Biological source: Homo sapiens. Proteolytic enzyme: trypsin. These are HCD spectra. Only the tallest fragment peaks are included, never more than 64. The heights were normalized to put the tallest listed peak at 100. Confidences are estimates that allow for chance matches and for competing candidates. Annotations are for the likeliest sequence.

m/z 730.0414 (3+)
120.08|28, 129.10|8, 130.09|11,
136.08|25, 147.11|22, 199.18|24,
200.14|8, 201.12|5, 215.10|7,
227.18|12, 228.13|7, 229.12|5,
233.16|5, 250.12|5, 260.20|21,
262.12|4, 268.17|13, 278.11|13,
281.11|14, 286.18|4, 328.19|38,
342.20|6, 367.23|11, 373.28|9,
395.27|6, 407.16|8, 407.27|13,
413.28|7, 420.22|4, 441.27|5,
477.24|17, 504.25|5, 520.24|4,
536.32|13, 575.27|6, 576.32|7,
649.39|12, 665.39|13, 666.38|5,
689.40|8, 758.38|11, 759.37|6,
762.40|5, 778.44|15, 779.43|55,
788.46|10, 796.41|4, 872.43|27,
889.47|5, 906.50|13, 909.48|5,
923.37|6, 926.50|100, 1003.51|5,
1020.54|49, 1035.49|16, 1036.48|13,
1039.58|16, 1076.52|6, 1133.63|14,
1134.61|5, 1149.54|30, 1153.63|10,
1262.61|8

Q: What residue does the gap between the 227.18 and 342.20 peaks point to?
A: The gap is 115.02, which matches aspartate (D), residue mass 115.03.

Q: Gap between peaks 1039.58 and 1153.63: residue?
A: The gap comes to 114.05. The residue that fits is asparagine (N), residue mass 114.04.

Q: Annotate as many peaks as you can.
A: 120.08 [immonium F]; 129.10 [y1-H2O]; 130.09 [y1-NH3]; 136.08 [immonium Y]; 147.11 [y1]; 199.18 [a2]; 200.14 [internal NI-CO]; 201.12 [internal LD-CO]; 227.18 [b2]; 228.13 [internal NI]; 229.12 [internal LD]; 250.12 [internal NY-CO]; 260.20 [y2]; 262.12 [internal FN]; 278.11 [internal NY]; 342.20 [b3]; 373.28 [y3]; 407.16 [internal ENY]; 520.24 [internal NEYI]; 575.27 [b9^2]; 665.39 [y5]; 758.38 [b6]; 762.40 [y6-NH3]; 779.43 [y6]; 872.43 [b7]; 909.48 [y7-NH3]; 926.50 [y7]; 1035.49 [b8]; 1039.58 [y8]; 1149.54 [b9]; 1153.63 [y9]; 1262.61 [b10]

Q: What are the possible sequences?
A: LLDRMENYNIFNEYILK [confident, 99%]